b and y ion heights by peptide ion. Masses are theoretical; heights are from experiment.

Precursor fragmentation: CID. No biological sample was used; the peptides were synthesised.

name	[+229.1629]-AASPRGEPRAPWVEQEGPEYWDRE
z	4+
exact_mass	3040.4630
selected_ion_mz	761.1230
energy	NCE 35
(301.207,2) [b_1]
(304.162,17) [y_2]
(356.719,5) [b_5++]
(372.244,4) [b_2]
(384.669,6) [y_5++]
(385.230,4) [b_6++]
(408.233,1) [b_10+++]
(419.188,3) [y_3]
(440.584,1) [b_11+++]
(449.751,48) [b_7++]
(459.276,7) [b_3]
(498.277,6) [b_8++]
(502.611,5) [b_12+++]
(526.228,9) [y_8++]
(535.633,6) [b_13+++]
(576.328,4) [b_9++]
(578.648,37) [b_14+++]
(605.268,11) [y_4]
(611.846,8) [b_10++]
(621.334,20) [b_15+++]
(654.778,27) [y_10++]
(660.373,1) [b_11++]
(664.348,65) [b_16+++]
(683.355,35) [b_17+++]
(712.430,3) [b_5]
(715.706,11) [b_18+++]
(753.412,2) [b_12++]
(768.331,20) [y_5]
(769.452,7) [b_6]
(802.947,4) [b_13++]
(813.075,16) [b_20+++]
(861.873,2) [y_13++]
(867.468,12) [b_14++]
(875.101,7) [b_21+++]
(897.374,5) [y_6]
(898.494,6) [b_7]
(910.400,2) [y_14++]
(913.444,27) [b_22+++]
(914.428,100) [y_23+++]
(931.497,5) [b_15++]
(945.918,2) [y_15++]
(965.477,1) [b_23+++]
(994.427,18) [y_7]
(995.547,14) [b_8]
(1024.529,9) [b_17++]
(1051.448,36) [y_8]
(1072.495,57) [y_17++]
(1137.577,9) [b_19++]
(1151.648,1) [b_9]
(1165.527,7) [y_19++]
(1180.491,7) [y_9]
(1219.109,4) [b_20++]
(1292.104,6) [y_21++]
(1308.549,6) [y_10]
(1437.592,2) [y_11]
(1819.792,1) [y_14]

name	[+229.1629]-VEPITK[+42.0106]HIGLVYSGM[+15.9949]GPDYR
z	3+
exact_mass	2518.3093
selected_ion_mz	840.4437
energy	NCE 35
(329.239,4) [b_1]
(338.182,40) [y_2]
(377.663,5) [y_6++]
(453.209,2) [y_3]
(458.281,12) [b_2]
(470.289,3) [b_6++]
(538.819,89) [b_7++]
(550.262,3) [y_4]
(555.334,7) [b_3]
(580.756,2) [y_10++]
(595.361,72) [b_8++]
(607.283,15) [y_5]
(623.871,80) [b_9++]
(665.808,5) [y_12++]
(668.418,9) [b_4]
(680.414,100) [b_10++]
(722.350,7) [y_13++]
(729.948,58) [b_11++]
(754.319,8) [y_6]
(769.466,20) [b_5]
(790.880,24) [y_14++]
(811.340,81) [y_7]
(854.995,13) [b_13++]
(875.933,4) [y_15++]
(883.506,11) [b_14++]
(898.372,27) [y_8]
(926.457,6) [y_16++]
(939.571,50) [b_6]
(957.024,34) [b_15++]
(982.999,2) [y_17++]
(985.535,5) [b_16++]
(1031.525,10) [y_18++]
(1061.436,66) [y_9]
(1076.630,10) [b_7]
(1091.574,97) [b_18++]
(1096.046,1) [y_19++]
(1160.504,31) [y_10]
(1189.714,6) [b_8]
(1273.588,9) [y_11]
(1330.610,45) [y_12]
(1359.820,2) [b_10]
(1443.694,12) [y_13]

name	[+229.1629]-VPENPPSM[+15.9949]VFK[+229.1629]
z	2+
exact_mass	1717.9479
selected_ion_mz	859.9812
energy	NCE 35
(329.239,80) [b_1]
(376.276,10) [y_1]
(523.344,20) [y_2]
(525.796,40) [y_7++]
(555.334,30) [b_3]
(669.377,60) [b_4]
(695.866,80) [y_10++]
(953.533,10) [y_6]
(1050.586,60) [y_7]
(1164.628,20) [y_8]
(1390.724,100) [y_10]

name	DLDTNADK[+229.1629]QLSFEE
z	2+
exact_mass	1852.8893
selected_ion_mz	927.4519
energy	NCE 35
(277.103,3) [y_2]
(344.145,1) [b_3]
(424.171,6) [y_3]
(445.193,2) [b_4]
(511.203,6) [y_4]
(555.306,3) [y_7++]
(559.236,6) [b_5]
(612.819,6) [y_8++]
(615.812,11) [b_9++]
(624.288,7) [y_5]
(630.273,9) [b_6]
(648.338,3) [y_9++]
(672.354,12) [b_10++]
(705.359,4) [y_10++]
(715.870,46) [b_11++]
(745.300,8) [b_7]
(752.346,12) [y_6]
(755.883,10) [y_11++]
(789.404,53) [b_12++]
(813.396,9) [y_12++]
(853.925,100) [b_13++]
(869.938,15) [y_13++]
(1102.558,13) [b_8]
(1109.604,6) [y_7]
(1224.631,9) [y_8]
(1230.616,13) [b_9]
(1295.668,3) [y_9]
(1343.700,24) [b_10]
(1409.711,3) [y_10]
(1430.732,15) [b_11]
(1510.759,2) [y_11]
(1577.801,5) [b_12]
(1625.786,3) [y_12]

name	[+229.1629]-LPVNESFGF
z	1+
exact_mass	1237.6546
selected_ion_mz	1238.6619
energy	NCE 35
(343.254,2) [b_1]
(440.307,15) [b_2]
(539.375,18) [b_3]
(653.418,23) [b_4]
(700.294,4) [y_6]
(782.461,64) [b_5]
(869.493,57) [b_6]
(896.415,100) [y_8]
(1016.561,75) [b_7]
(1073.583,56) [b_8]

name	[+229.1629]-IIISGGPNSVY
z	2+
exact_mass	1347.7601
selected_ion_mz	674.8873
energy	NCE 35
(281.150,10) [y_2]
(343.254,10) [b_1]
(456.338,30) [b_2]
(569.422,100) [b_3]
(656.454,30) [b_4]
(693.320,10) [y_7]
(713.476,10) [b_5]
(770.497,20) [b_6]
(780.352,40) [y_8]
(893.436,20) [y_9]
(1006.520,10) [y_10]
(1068.625,20) [b_9]

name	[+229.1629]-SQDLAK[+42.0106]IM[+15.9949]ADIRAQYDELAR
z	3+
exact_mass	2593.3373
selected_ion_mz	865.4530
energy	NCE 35
(317.202,2) [b_1]
(359.240,6) [y_3]
(445.261,2) [b_2]
(457.761,3) [b_6++]
(488.283,38) [y_4]
(514.303,1) [b_7++]
(560.288,26) [b_3]
(561.289,8) [y_9++]
(587.821,1) [b_8++]
(603.310,2) [y_5]
(617.831,100) [y_10++]
(673.372,4) [b_4]
(675.344,2) [y_11++]
(710.863,1) [y_12++]
(744.409,6) [b_5]
(766.373,3) [y_6]
(784.380,2) [y_13++]
(815.445,3) [b_12++]
(850.964,1) [b_13++]
(894.432,5) [y_7]
(914.514,13) [b_6]
(925.975,1) [y_15++]
(961.494,2) [y_16++]
(965.469,10) [y_8]
(996.525,2) [b_15++]
(1018.036,23) [y_17++]
(1027.599,10) [b_7]
(1054.038,42) [b_16++]
(1075.549,1) [y_18++]
(1118.559,12) [b_17++]
(1139.578,2) [y_19++]
(1174.634,3) [b_8]
(1210.620,8) [b_19++]
(1234.654,3) [y_10]
(1360.698,21) [b_10]

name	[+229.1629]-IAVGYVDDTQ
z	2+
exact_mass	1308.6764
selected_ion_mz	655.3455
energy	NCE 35
(248.124,20) [y_2]
(343.254,25) [b_1]
(363.151,6) [y_3]
(414.291,31) [b_2]
(478.178,37) [y_4]
(513.360,51) [b_3]
(570.381,24) [b_4]
(577.246,65) [y_5]
(733.445,76) [b_5]
(740.310,10) [y_6]
(797.331,33) [y_7]
(832.513,92) [b_6]
(896.400,27) [y_8]
(947.540,18) [b_7]
(967.437,27) [y_9]
(1062.567,39) [b_8]
(1163.615,100) [b_9]